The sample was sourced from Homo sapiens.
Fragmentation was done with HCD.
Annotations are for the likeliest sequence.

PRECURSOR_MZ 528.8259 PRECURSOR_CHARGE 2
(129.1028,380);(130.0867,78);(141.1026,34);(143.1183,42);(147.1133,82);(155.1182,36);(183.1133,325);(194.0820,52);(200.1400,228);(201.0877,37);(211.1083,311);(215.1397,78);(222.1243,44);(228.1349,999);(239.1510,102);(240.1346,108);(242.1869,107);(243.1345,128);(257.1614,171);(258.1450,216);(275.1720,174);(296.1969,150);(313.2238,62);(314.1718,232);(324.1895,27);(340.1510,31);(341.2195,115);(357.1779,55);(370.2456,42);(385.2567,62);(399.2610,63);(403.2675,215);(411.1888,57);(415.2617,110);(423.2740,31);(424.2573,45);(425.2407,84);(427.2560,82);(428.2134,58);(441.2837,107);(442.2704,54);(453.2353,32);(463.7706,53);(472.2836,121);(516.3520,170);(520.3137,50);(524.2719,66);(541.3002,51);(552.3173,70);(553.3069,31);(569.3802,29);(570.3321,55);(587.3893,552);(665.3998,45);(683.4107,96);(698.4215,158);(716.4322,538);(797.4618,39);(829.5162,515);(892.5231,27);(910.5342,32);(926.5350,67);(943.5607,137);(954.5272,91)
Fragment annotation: 147.11 -> y1; 275.17 -> y2; 403.27 -> y3; 516.35 -> y4; 587.39 -> y5; 716.43 -> y6; 829.52 -> y7; 415.26 -> y7^2+; 943.56 -> y8; 472.28 -> y8^2+; 228.13 -> b2; 341.22 -> b3; 541.30 -> b5; 910.53 -> b8; 129.10 -> y1-H2O; 130.09 -> y1-NH3; 257.16 -> y2-H2O; 258.15 -> y2-NH3; 385.26 -> y3-H2O; 698.42 -> y6-H2O; 926.54 -> y8-NH3; 463.77 -> y8-NH3^2+; 211.11 -> b2-NH3; 324.19 -> b3-NH3; 453.24 -> b4-NH3; 524.27 -> b5-NH3; 892.52 -> b8-H2O; 200.14 -> a2; 313.22 -> a3; 520.31 -> precursor-NH3^2+; 201.09 -> int EA; 215.14 -> int LE-CO; 242.19 -> int LK; 243.13 -> int LE; 314.17 -> int LEA; 357.18 -> int NLE; 370.25 -> int LKQ; 427.26 -> int LEAL; 428.21 -> int NLEA; 441.28 -> int ALKQ; 442.27 -> int EALK
Candidate sequences: {"LNLEALKQK": "99%"}
Modified residues: none
Calculated monoisotopic mass: 1055.6339 Da
Matched intensity: 80%
Backbone bonds with an ion: 8 of 8
Observed mass: 1055.637 Da